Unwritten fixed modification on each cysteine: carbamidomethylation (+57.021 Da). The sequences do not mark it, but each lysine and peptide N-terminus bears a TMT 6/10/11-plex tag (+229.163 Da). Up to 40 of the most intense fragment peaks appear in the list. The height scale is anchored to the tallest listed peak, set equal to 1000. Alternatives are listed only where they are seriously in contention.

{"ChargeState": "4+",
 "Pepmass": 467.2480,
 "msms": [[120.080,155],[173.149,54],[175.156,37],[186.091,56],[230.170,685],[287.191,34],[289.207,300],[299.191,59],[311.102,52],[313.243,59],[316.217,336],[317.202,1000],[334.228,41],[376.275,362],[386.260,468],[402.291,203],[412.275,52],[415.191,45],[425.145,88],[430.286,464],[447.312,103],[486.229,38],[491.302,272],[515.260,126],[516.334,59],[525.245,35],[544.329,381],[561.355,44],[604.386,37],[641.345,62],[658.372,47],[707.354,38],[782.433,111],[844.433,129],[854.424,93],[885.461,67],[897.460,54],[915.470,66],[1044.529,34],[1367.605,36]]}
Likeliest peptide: SLNNQFASFIDK plus an aluminium ion in place of three protons (+23.958 Da), site not determined - high
Precursor neutral mass: 1864.963 Da
Ion assignments:
y1	376.28
y2	515.26
b1	317.20
b2	430.29
b3	544.33
b4	658.37
y5-H2O	844.43
y6-H2O	915.47
b2-H2O	412.28
b4-NH3	641.35
a1	289.21
a2	402.29
a3	516.33
immonium F	120.08
whole tag	230.17

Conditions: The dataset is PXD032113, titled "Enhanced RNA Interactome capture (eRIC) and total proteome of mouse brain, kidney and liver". Species sampled: Mus musculus. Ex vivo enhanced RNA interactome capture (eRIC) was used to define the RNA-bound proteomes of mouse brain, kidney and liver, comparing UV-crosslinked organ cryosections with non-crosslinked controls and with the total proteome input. Experimental condition: strain: C57BL/6J; genotype: wild type. Proteins were proteolysed with trypsin. Data acquired on Orbitrap Fusion Lumos.